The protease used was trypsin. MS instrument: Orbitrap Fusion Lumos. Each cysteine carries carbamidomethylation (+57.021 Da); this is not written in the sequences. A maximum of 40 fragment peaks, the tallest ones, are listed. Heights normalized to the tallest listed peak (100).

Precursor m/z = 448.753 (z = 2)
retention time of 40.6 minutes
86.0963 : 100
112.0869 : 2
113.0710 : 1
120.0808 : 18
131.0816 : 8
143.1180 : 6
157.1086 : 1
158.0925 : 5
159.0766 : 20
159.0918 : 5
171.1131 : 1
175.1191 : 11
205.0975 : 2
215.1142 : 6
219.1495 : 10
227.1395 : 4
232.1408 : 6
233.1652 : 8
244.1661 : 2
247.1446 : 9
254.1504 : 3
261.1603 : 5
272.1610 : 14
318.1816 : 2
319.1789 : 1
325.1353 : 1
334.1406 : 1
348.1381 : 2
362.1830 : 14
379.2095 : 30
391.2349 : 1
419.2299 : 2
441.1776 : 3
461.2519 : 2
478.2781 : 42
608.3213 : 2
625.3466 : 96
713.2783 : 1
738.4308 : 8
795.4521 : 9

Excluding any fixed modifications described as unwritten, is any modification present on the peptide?
The answer is no.

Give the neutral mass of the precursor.
The expression (m/z − 1.00728) × 2 evaluates to 895.491 Da.

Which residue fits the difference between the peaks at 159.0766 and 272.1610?
The distance between the peaks is 113.0844, which fits the residue mass of leucine or isoleucine (L/I), 113.0841.

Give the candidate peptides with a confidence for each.
TGIFVFGR
Match probability: 99%
Not ruled out: nothing close

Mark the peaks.
86.0963 = immonium L/I, 625.3466 = y5, 478.2781 = y4, 379.2095 = y3, 159.0766 = b2, 120.0808 = immonium F, 272.1610 = b3, 362.1830 = y3-NH3, 175.1191 = y1, 219.1495 = internal FV-CO, 795.4521 = y7, 247.1446 = internal FV, 738.4308 = y6, 131.0816 = a2, 233.1652 = internal IF-CO, 232.1408 = y2, 215.1142 = y2-NH3, 143.1180 = internal GI-CO, 158.0925 = y1-NH3, 261.1603 = internal IF, 254.1504 = b3-H2O, 608.3213 = y5-NH3, 461.2519 = y4-NH3, 112.0869 = immonium R-NH3, 205.0975 = internal FG, 419.2299 = b4, 244.1661 = a3, 318.1816 = internal GIF, 391.2349 = a4, 171.1131 = internal GI, 157.1086 = y1-H2O

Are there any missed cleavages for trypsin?
No, none.

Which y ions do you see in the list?
y1, y2, y3, y4, y5, y6 and y7.